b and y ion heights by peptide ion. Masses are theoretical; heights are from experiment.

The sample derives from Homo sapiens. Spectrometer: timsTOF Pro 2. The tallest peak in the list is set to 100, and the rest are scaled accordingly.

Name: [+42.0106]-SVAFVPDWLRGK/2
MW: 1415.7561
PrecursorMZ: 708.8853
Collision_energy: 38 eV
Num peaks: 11
229.118 23 b2
300.155 76 b3
447.224 24 b4
473.319 11 y4
546.292 25 b5
659.399 17 y5
774.426 9 y6
871.478 100 y7
970.547 41 y8
1117.615 25 y9
1188.652 11 y10

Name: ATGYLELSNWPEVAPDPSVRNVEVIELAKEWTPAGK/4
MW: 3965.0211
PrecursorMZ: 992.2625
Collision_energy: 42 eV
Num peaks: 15
393.177 100 b4
494.267 94 y9 2+
506.261 65 b5
635.304 41 b6
721.406 51 y13 2+
748.388 53 b7
835.420 43 b8
916.489 48 y8
949.463 51 b9
1092.042 97 b20 2+
1135.542 34 b10
1169.624 92 y21 2+
1218.150 46 y22 2+
1232.595 64 b11
1460.706 28 b13

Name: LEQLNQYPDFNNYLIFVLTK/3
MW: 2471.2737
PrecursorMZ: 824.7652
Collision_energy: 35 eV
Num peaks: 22
243.134 86 b2
361.245 65 y3
371.193 53 b3
460.313 57 y4
484.277 51 b4
598.320 27 b5
607.381 42 y5
612.853 48 y10 2+
720.465 65 y6
726.378 55 b6
792.427 77 y13 2+
833.549 100 y7
873.959 47 y14 2+
889.441 55 b7
996.613 23 y8
1051.552 46 y17 2+
1101.521 25 b9
1110.656 15 y9
1224.699 36 y10
1248.589 5 b10
1362.632 39 b11
1476.675 24 b12

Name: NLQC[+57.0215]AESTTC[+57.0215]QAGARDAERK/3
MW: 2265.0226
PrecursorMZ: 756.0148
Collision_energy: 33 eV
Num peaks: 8
356.193 79 b3
516.224 73 b4
775.871 74 y14 2+
840.392 84 y15 2+
875.910 100 y16 2+
955.926 93 y17 2+
1019.955 86 y18 2+
1076.497 63 y19 2+

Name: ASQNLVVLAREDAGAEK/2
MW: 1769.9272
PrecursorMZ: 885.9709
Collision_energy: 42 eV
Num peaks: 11
401.178 76 b4
475.251 61 y5
514.262 57 b5
590.278 57 y6
613.330 100 b6
875.422 53 y8
1158.611 25 y11
1181.664 39 b11
1257.680 53 y12
1296.691 42 b12
1370.764 50 y13

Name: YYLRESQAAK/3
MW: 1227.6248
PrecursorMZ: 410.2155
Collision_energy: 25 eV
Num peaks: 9
289.187 48 y3
327.134 53 b2
395.214 74 y7 2+
417.246 30 y4
451.756 96 y8 2+
506.248 33 b8 2+
533.288 100 y9 2+
789.421 10 y7
812.394 24 b6

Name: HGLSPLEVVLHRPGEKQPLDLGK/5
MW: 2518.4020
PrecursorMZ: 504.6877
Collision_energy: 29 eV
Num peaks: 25
308.172 15 b3
317.218 19 y3
395.204 100 b4
417.229 49 b8 2+
432.245 82 y4
492.257 35 b5
523.306 55 b10 2+
542.803 50 y10 2+
545.329 28 y5
605.341 86 b6
642.382 65 y6
669.380 27 y12 2+
669.886 29 b12 2+
718.412 36 b13 2+
734.383 39 b7
737.910 50 y13 2+
770.441 20 y7
794.452 99 y14 2+
833.452 23 b8
843.986 33 y15 2+
958.042 40 y17 2+
1027.578 26 y9
1045.604 21 b10
1181.652 36 y11
1182.663 12 b11

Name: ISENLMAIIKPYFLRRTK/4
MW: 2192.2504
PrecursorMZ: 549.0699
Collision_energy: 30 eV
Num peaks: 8
444.209 49 b4
604.867 66 y9 2+
661.409 73 y10 2+
717.951 96 y11 2+
753.469 60 y12 2+
818.990 100 y13 2+
820.515 67 y6
932.553 100 y15 2+

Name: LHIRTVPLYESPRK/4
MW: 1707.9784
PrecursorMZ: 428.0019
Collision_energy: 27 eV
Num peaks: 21
251.150 21 b2
303.214 23 y2
311.195 33 b5 2+
360.729 36 b6 2+
400.267 45 y3
409.256 80 b7 2+
465.798 11 b8 2+
487.299 47 y4
495.274 37 y8 2+
520.335 18 b4
547.329 24 b9 2+
616.341 100 y5
621.383 23 b5
720.452 61 b6
729.925 25 y12 2+
779.405 40 y6
817.504 18 b7
892.489 21 y7
930.588 32 b8
989.541 14 y8
1093.652 8 b9

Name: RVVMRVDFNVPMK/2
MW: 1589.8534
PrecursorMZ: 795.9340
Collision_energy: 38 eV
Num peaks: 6
375.206 81 y3
474.274 100 y4
642.387 83 b5
735.386 48 y6
856.482 54 b7
1117.594 45 b9

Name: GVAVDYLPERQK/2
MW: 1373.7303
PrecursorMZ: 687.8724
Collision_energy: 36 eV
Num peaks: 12
228.134 100 b3
327.203 42 b4
431.272 55 y3
560.315 45 y4
657.368 35 y5
718.377 38 b7
770.452 39 y6
815.430 40 b8
933.515 51 y7
1048.542 78 y8
1147.611 60 y9
1218.648 29 y10

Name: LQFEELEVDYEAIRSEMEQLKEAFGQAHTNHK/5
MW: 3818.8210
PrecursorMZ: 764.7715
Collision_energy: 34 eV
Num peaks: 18
242.150 92 b2
284.172 92 y2
354.183 15 y6 2+
620.297 56 y11 2+
647.304 89 b5
684.344 61 y12 2+
707.358 72 y6
740.886 100 y13 2+
760.388 69 b6
804.916 58 y14 2+
835.417 63 y7
868.430 66 b14 2+
869.437 69 y15 2+
889.430 72 b7
892.438 69 y8
988.499 58 b8
1039.507 49 y9
1239.587 74 y11

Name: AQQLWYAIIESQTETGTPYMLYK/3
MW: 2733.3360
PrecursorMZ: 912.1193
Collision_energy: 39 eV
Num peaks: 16
328.162 84 b3
554.301 56 y4
627.325 37 b5
759.861 72 y13 2+
790.388 38 b6
814.417 50 y6
861.425 56 b7
915.464 55 y7
972.486 62 y8
974.509 31 b8
1073.534 42 y9
1087.594 100 b9
1147.556 45 y19 2+
1202.576 58 y10
1216.636 41 b10
1303.624 31 y11